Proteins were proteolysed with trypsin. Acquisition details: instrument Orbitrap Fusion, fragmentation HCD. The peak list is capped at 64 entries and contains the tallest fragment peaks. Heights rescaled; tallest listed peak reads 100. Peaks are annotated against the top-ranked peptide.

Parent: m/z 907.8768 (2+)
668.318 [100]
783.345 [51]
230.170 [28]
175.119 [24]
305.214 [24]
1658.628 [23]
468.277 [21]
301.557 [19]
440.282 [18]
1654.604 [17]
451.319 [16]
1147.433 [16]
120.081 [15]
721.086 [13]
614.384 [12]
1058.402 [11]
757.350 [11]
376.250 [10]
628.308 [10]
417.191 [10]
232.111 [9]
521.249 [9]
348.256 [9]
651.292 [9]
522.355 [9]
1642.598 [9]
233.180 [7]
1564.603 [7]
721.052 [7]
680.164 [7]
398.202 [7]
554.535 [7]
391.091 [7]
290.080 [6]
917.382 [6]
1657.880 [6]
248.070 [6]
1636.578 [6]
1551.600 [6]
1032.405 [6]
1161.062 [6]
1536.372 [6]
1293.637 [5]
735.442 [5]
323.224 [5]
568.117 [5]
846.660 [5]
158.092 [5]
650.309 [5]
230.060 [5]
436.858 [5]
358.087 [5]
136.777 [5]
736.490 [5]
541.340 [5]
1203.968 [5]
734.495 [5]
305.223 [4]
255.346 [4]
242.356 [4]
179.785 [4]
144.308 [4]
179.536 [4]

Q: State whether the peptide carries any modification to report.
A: Affirmative: a TMTpro tag on the N-terminus, carbamidomethylation on C2, carbamidomethylation on C4 and carbamidomethylation on C9.

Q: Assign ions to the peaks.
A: Imm-F (120.081); y1-17 (158.092); y1 (175.119); internal SC(+57.02)-18 (230.060); internal SC(+57.02) (248.070); internal C(+57.02)E (290.080); cleaved tag (305.214); internal C(+57.02)DD (391.091); y3-17 (417.191); a1 (440.282); b1 (468.277); y4 (521.249); b2 (628.308); y5-18 (650.309); y5-17 (651.292); y5 (668.318); b3 (757.350); y6 (783.345); b4 (917.382); b5 (1032.405); y8 (1058.402); b6 (1147.433)

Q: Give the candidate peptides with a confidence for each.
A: (+304.21)-YC(+57.02)EC(+57.02)DDFSC(+57.02)VR, probability 99%

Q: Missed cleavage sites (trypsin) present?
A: Missed sites: 0.